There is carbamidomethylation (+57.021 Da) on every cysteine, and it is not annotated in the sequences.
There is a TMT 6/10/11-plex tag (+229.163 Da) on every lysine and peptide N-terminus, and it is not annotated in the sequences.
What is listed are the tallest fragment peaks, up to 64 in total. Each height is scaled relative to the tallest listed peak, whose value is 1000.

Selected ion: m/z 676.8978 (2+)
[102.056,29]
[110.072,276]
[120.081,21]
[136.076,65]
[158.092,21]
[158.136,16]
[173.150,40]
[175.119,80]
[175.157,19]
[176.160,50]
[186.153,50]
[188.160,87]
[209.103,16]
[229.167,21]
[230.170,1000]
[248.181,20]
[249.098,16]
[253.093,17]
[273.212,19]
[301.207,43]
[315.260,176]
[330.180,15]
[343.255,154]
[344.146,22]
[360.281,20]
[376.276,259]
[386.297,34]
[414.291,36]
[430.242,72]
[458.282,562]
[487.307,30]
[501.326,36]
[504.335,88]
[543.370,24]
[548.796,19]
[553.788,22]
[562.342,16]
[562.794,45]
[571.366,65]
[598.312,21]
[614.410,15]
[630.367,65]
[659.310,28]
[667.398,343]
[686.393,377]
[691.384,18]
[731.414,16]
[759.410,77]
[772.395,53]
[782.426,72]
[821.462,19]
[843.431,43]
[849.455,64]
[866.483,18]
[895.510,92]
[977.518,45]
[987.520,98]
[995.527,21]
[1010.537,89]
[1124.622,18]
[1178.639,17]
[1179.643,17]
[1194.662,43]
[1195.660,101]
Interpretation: IDIDYQK
Confidence in the match: 99%
Modifications: only the fixed ones
Formula: C56[13C]8H103N11[15N]2O18
Calculated monoisotopic mass: 1351.7753 Da
Intensity explained: 66%
Bonds covered: 6 of 6
Protein match: Splicing factor 3B subunit 2 (Sf3b2, Q3UJB0)
Species: Mus musculus
Assigned peaks:
136.076	imm(Y)
230.170	cleaved tag
315.260	a1
343.255	b1
344.146	internal DID
376.276	y1
458.282	b2
487.307	y2-NH3
504.335	y2
543.370	a3
571.366	b3
667.398	y3
686.393	b4
782.426	y4
821.462	a5
849.455	b5
895.510	y5
977.518	b6
1010.537	y6

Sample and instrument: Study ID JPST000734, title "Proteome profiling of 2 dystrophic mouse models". The analysed material came from Mus musculus. Experimental condition: strain: C57BL/6 background; material: tibialis anterior muscle; health: mixed: healthy and Duchenne muscular dystrophy models; time: 80 weeks of age; multiplexed genotypes: wild type, mdx, mdx52 (3 mice each); fraction: IEF fraction 30. Peptides were produced with trypsin as the protease. Fragment spectra were generated by HCD and measured on Q Exactive.